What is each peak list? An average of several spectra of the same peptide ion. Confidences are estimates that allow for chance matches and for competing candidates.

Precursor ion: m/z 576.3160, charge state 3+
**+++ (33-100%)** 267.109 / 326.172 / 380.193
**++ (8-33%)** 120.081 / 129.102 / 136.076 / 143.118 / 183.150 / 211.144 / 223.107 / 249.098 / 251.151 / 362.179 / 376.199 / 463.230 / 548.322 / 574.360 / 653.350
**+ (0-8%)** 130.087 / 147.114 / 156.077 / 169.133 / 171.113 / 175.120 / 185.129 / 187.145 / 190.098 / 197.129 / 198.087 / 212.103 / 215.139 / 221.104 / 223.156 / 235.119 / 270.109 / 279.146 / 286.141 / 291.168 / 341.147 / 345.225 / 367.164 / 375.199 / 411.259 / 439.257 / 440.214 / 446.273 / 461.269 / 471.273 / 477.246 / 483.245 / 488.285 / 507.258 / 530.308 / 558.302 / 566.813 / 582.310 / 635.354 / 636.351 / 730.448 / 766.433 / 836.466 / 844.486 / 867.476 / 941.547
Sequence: VADATINTPNGVLVASGK
Match confidence: fairly confident, 90%
Monoisotopic mass: 1725.9261 Da
Explained intensity: 13%
Cleavages seen: 10 of 17
Source protein: Ribosome-associated inhibitor A (raiA, P0AD49)
Taxon: Escherichia coli
Order not fixed by the main ion series: V1-A2, A4-T5, I6-T8, G11-V12, V14-A15, S16-G17
Fragment matches: 129.102 (y1-H2O); 130.087 (y1-NH3); 143.118 (a2); 147.114 (y1); 171.113 (b2); 286.141 (b3); 291.168 (y3); 440.214 (b5-H2O); 461.269 (y5); 471.273 (y10^2); 574.360 (y6); 635.354 (y13^2); 730.448 (y8); 844.486 (y9); 941.547 (y10)

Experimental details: The sample under study is from Escherichia coli. The fragments were produced by HCD.